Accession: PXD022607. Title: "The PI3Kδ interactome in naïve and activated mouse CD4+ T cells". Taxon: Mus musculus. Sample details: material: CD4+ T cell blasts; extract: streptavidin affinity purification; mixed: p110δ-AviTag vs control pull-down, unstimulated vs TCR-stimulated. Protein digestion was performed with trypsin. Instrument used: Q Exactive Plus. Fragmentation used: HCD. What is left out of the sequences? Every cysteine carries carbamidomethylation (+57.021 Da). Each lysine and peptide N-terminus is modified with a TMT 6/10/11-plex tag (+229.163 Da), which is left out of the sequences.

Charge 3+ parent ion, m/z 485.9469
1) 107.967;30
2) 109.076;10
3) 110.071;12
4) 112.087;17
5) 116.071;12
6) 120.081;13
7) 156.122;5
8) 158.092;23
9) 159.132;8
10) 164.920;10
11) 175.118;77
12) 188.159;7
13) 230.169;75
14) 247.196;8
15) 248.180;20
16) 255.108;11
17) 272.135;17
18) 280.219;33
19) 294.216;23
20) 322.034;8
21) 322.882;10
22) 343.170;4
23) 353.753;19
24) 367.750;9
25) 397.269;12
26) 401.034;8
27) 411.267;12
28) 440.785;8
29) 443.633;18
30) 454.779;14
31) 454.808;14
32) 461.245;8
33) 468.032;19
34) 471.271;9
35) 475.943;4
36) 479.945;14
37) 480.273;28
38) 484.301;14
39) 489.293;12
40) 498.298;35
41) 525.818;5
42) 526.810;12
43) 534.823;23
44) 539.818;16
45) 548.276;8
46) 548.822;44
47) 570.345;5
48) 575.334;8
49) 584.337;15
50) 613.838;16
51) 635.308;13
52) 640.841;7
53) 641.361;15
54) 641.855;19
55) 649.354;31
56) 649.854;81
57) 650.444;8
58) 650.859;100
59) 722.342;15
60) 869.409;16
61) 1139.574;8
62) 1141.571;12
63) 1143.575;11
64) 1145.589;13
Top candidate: KFSSSTANR
Assignment confidence: almost certain
Mods: only the fixed ones
Elemental formula: C57[13C]8H108N16[15N]2O19
Precursor error: -4.0 ppm
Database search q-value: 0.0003
From protein: Phosphatidylinositol 3,4,5-trisphosphate 5-phosphatase 1 (Inpp5d, Q9ES52)
Position in protein: 975-983
Taxon: Mus musculus
Measured neutral mass: 1454.819 Da
Order not fixed by the main ion series: none
Peak labels: 175.12: y1 | 461.25: y4 | 548.28: y5 | 635.31: y6 | 722.34: y7 | 869.41: y8 | 294.22: b1^2 | 367.75: b2^2 | 411.27: b3^2 | 454.78: b4^2 | 498.30: b5^2 | 548.82: b6^2 | 584.34: b7^2 | 641.36: b8^2 | 158.09: y1-NH3 | 272.14: y2-NH3 | 343.17: y3-NH3 | 489.29: b5-H2O^2 | 539.82: b6-H2O^2 | 575.33: b7-H2O^2 | 479.95: precursor-H2O^3 | 480.27: precursor-NH3^3 | 112.09: immonium R-NH3 | 120.08: immonium F | 230.17: intact tag